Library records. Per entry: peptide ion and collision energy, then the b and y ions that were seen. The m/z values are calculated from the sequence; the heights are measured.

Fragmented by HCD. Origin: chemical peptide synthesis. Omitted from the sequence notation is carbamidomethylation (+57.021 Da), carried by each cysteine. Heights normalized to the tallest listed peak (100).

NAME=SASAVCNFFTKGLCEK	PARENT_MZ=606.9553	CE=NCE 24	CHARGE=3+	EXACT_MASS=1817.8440
Ion m/z;Relative intensity [%];label
159.076;37;b2
246.108;8;b3
276.155;1;y2
317.146;6;b4
367.697;1;y6++
416.214;5;b5
436.186;2;y3
491.755;2;y8++
549.270;2;y4
565.289;2;y9++
606.292;4;y5
622.311;8;y10++
702.326;54;y11++
734.387;2;y6
751.860;54;y12++
787.379;29;y13++
830.895;100;y14++
835.434;2;y7
866.413;3;y15++
982.503;2;y8
1129.571;2;y9
$$$$

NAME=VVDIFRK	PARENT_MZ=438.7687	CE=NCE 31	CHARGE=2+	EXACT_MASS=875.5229
Ion m/z;Relative intensity [%];label
147.113;8;y1
199.144;17;b2
282.187;2;y4++
303.214;1;y2
314.171;7;b3
339.700;6;y5++
389.235;18;y6++
450.282;12;y3
563.366;18;y4
574.324;1;b5
678.393;100;y5
777.462;20;y6
$$$$

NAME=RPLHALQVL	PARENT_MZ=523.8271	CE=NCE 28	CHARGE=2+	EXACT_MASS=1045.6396
Ion m/z;Relative intensity [%];label
132.102;3;y1
231.170;8;y2
252.656;2;b4++
254.161;1;b2
288.174;6;b5++
344.716;8;b6++
359.229;2;y3
367.245;1;b3
408.746;100;b7++
458.280;29;b8++
504.304;6;b4
575.341;8;b5
680.409;1;y6
688.425;20;b6
816.484;22;b7
915.552;2;b8
$$$$